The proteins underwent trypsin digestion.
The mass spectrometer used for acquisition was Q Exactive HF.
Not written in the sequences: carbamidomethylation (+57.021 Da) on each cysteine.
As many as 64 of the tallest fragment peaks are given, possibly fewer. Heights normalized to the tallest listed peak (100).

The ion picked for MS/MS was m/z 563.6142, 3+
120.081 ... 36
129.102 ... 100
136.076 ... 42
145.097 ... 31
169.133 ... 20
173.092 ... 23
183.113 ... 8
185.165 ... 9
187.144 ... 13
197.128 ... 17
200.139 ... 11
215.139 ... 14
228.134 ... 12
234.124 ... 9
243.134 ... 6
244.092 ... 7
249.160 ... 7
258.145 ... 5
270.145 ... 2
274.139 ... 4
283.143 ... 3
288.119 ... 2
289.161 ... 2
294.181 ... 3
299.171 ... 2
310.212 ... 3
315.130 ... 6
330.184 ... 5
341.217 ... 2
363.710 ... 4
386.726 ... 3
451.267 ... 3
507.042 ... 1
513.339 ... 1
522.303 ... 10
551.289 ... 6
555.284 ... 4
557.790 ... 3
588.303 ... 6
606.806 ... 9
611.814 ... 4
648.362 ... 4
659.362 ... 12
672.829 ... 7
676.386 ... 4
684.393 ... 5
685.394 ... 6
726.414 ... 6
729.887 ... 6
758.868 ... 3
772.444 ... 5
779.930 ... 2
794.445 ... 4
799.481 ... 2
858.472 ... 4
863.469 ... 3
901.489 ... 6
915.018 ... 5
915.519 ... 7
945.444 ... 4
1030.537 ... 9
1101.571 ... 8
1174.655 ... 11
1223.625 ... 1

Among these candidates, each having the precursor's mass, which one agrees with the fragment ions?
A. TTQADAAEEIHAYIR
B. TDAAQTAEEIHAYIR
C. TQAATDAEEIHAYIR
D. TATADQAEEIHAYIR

TATADQAEEIHAYIR, listed as D. Count of matched b and y ions: 10 for A, 11 for B, 10 for C and 14 for D.

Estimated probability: 99%
Annotation: 136.076 immonium Y; 145.097 a2; 173.092 b2; 659.362 y5; 522.303 y4; 606.806 y10-NH3(2+); 1030.537 y8; 1101.571 y9; 672.829 y11(2+); 901.489 y7; 551.289 y9(2+); 315.130 internal ADQ; 772.444 y6; 330.184 y5(2+); 274.139 b3; 386.726 y6(2+); 451.267 y3; 758.868 y13(2+); 288.119 internal TAD